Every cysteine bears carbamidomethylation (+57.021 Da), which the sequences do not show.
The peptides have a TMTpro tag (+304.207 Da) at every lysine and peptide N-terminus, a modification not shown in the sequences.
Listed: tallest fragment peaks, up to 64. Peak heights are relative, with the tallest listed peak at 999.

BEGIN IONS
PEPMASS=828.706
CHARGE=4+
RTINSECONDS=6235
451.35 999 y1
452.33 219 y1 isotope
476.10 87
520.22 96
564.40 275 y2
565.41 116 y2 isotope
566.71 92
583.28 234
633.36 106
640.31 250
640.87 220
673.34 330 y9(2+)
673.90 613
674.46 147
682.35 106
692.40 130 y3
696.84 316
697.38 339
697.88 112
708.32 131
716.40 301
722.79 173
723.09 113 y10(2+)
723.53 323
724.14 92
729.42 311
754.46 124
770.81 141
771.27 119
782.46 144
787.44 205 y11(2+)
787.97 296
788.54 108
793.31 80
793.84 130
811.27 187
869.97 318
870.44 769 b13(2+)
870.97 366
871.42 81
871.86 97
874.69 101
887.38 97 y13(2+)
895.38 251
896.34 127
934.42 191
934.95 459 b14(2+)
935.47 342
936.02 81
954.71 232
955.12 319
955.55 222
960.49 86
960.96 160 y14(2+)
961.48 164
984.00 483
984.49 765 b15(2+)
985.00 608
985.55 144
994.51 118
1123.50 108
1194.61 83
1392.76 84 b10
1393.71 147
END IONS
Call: AVSLNVEDFIFQAEVPQEEVAQIK
Posterior probability: 0.90
Modifications: only the fixed ones
Elemental formula: C138[13C]14H241N31[15N]4O46
Theoretical neutral mass: 3310.7946 Da
Intensity explained: 32%
Backbone bonds with an ion: 8 of 23
Protein: Transcription termination/antitermination protein NusG (nusG, A0A291QE65)
Species: Streptomyces formicae

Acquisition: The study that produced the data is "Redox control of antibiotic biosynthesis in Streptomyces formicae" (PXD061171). Sample from Streptomyces formicae. Recorded for this sample: material: whole-cell biomass; medium: SFM agar; time: 5 days growth. Enzymatic digestion was performed using trypsin. Acquisition details: instrument Orbitrap Eclipse, fragmentation CID. Fragment m/z values are accurate only to about 0.5.